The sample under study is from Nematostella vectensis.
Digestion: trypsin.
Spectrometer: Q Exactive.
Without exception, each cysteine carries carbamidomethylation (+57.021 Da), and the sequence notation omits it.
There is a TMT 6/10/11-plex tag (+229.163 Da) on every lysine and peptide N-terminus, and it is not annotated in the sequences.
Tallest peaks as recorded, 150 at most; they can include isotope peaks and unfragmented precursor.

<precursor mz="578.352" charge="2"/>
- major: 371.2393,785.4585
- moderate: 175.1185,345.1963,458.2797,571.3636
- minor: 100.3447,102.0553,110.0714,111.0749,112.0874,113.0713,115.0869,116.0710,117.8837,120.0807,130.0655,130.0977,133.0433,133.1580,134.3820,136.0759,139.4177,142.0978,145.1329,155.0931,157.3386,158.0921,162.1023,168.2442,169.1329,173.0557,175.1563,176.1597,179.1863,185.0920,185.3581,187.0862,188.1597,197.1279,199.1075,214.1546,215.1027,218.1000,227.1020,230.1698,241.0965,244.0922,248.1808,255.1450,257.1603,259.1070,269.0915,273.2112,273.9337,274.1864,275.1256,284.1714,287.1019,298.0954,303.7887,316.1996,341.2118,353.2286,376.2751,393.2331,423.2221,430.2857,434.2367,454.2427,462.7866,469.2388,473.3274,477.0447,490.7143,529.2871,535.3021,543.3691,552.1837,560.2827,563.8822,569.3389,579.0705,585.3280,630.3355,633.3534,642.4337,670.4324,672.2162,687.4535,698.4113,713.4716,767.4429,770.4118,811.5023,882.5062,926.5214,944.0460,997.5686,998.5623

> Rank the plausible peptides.
DILVDPVR [99%]

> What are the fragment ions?
y1 at 175.1185, y2 at 274.1864, y3 at 371.2393, y5 at 585.3280, y6 at 698.4113, y7 at 811.5023, b1 at 345.1963, b2 at 458.2797, b3 at 571.3636, b4 at 670.4324, b5 at 785.4585, b6 at 882.5062, y1-NH3 at 158.0921, y2-NH3 at 257.1603, y3-H2O at 353.2286, y4-NH3 at 469.2388, b5-H2O at 767.4429, a2 at 430.2857, a3 at 543.3691, a4 at 642.4337, prec-H2O++ at 569.3389, int. PV-CO at 169.1329, int. PV at 197.1279, int. VD at 215.1027, Imm-R-NH3 at 112.0874, cleaved tag at 230.1698

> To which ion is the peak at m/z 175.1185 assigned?
The ion observed at m/z 175.1185 is y1. It represents the last residue (R), charge 1+.